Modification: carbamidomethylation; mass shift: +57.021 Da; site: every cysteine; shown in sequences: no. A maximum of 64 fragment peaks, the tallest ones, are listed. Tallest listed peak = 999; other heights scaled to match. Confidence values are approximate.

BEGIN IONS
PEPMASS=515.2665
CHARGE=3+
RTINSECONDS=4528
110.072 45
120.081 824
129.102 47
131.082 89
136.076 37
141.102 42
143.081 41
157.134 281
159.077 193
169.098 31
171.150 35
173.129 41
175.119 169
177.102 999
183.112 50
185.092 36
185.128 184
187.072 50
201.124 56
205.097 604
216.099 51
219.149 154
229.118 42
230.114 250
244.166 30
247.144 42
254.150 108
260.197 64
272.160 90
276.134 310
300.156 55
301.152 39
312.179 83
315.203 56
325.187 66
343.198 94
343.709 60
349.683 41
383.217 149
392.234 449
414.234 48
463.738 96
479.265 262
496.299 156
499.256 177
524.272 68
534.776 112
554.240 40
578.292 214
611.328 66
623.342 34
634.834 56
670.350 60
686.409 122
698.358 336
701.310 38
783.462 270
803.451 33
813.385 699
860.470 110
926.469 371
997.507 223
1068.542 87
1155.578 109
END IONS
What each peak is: 110.07 [imm(H)] | 120.08 [imm(F)] | 131.08 [int SA-CO] | 143.08 [int AA] | 157.13 [int AL-CO] | 159.08 [int SA] | 173.13 [int LS-CO] | 175.12 [y1] | 177.10 [a2] | 183.11 [int LS-H2O] | 185.13 [int AL] | 201.12 [int LS] | 205.10 [b2] | 229.12 [int LD] | 230.11 [int SAA] | 254.15 [int ALS-H2O] | 272.16 [int ALS] | 276.13 [b3] | 300.16 [int ALD] | 312.18 [y2] | 343.20 [int ALSA] | 349.68 [y6++] | 383.22 [y3] | 463.74 [y8++] | 496.30 [y4] | 499.26 [y9++] | 534.78 [y10++] | 578.29 [y11++] | 611.33 [y5] | 634.83 [y12++] | 670.35 [y13++] | 698.36 [y6] | 813.39 [y7] | 926.47 [y8] | 997.51 [y9] | 1068.54 [y10] | 1155.58 [y11]
ID: GFALSAALDSDIAHR
Estimated probability: 99%
Modifications: none; Elemental formula: C67H106N20O22; Theoretical neutral mass: 1542.7791 Da; Intensity explained: 77%; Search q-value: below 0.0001

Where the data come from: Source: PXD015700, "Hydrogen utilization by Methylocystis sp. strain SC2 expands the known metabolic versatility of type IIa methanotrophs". The sample was prepared from Methylocystis hydrogenophila. Recorded for this sample: strain: SC2; material: cells. For digestion, trypsin was used. MS/MS acquired on Q Exactive.